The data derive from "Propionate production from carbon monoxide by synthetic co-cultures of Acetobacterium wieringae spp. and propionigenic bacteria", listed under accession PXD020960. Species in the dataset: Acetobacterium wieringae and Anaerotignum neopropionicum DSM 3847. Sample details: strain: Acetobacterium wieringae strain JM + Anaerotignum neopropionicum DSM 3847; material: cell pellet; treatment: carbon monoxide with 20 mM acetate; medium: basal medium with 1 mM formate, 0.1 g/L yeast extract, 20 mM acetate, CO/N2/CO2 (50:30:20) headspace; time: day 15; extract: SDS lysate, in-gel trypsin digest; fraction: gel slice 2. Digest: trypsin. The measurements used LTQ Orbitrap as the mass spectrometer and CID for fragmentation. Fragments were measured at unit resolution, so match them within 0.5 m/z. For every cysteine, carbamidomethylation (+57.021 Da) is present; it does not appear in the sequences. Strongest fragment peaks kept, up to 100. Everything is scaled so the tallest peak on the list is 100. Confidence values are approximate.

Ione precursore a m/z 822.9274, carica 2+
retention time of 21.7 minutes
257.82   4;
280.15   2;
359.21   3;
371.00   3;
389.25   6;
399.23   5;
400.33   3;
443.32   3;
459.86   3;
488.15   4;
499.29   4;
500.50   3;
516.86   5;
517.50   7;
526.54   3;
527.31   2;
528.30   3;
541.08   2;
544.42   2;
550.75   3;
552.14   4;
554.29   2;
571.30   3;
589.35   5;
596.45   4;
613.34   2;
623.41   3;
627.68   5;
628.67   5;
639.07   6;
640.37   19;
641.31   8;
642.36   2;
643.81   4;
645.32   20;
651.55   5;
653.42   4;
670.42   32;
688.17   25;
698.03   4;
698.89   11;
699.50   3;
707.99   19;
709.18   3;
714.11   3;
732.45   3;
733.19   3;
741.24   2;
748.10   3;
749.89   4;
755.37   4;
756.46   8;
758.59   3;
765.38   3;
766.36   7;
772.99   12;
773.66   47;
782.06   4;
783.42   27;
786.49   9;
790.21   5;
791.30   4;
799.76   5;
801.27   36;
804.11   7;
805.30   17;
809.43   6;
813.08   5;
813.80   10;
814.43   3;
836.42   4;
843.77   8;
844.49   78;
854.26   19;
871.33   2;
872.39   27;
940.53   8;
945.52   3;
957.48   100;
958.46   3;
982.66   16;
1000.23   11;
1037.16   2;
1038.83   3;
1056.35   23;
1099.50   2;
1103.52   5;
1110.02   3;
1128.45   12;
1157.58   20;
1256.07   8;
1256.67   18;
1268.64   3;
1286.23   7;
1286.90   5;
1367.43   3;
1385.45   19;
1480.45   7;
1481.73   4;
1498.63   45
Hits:
  TEQETVLAQQQEIK - very strong, 99%
Modifications: none
Chemical formula: C69H117N19O27
Theoretical neutral mass: 1643.8366 Da
Mass error: +2.2 ppm
Intensity explained: 66%
Cleavages seen: 12 of 13
From protein: Peptidoglycan DD-metalloendopeptidase family protein (FXB42_08500, A0A5D0WQ24)
Taxon: Acetobacterium wieringae
Measured neutral mass: 1643.840 Da
Stretches of unproven order: T1-E2
Ion assignments: b3 at 359.21, y3 at 389.25, b4 at 488.15, b5 at 589.35, y5 at 645.32, b6-H2O at 670.42, b6 at 688.17, y12-H2O²⁺ at 698.89, y12²⁺ at 707.99, y6-H2O at 755.37, y6 at 773.66, b7-H2O at 783.42, b7 at 801.27, prec-H2O²⁺ at 813.80, y7 at 844.49, b8-H2O at 854.26, b8 at 872.39, y8-NH3 at 940.53, y8 at 957.48, y8+i at 958.46, b9 at 1000.23, y9 at 1056.35, b10 at 1128.45, y10 at 1157.58, b11 at 1256.67, y11-H2O at 1268.64, b12 at 1385.45, b13-NH3 at 1481.73, b13 at 1498.63